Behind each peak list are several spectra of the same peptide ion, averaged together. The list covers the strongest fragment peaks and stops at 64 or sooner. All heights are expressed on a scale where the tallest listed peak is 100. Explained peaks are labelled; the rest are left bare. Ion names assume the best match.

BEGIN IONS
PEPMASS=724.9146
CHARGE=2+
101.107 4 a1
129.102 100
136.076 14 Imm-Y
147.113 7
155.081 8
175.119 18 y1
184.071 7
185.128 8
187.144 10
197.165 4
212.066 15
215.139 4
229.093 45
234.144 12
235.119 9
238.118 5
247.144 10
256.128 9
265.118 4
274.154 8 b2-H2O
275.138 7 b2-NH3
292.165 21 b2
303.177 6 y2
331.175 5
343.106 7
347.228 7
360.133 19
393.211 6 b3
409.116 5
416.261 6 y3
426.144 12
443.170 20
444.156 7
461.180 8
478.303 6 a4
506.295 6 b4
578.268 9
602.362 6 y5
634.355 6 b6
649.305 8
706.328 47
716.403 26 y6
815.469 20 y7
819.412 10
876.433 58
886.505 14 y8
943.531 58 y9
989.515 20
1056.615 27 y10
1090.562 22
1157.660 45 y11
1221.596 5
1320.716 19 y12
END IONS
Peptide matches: {"KYTLGAVNSVIQR": "high"}
Mods: none | Calculated monoisotopic mass: 1447.8147 Da | Intensity explained: 38% | From protein: Cystathionine beta-lyase MetC (metC, P06721) | Location: 18-30 | Species: Escherichia coli | Residues the ladder does not order: S9-V10

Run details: In terms of species, the sample is from Escherichia coli. MS2 fragmentation method: HCD.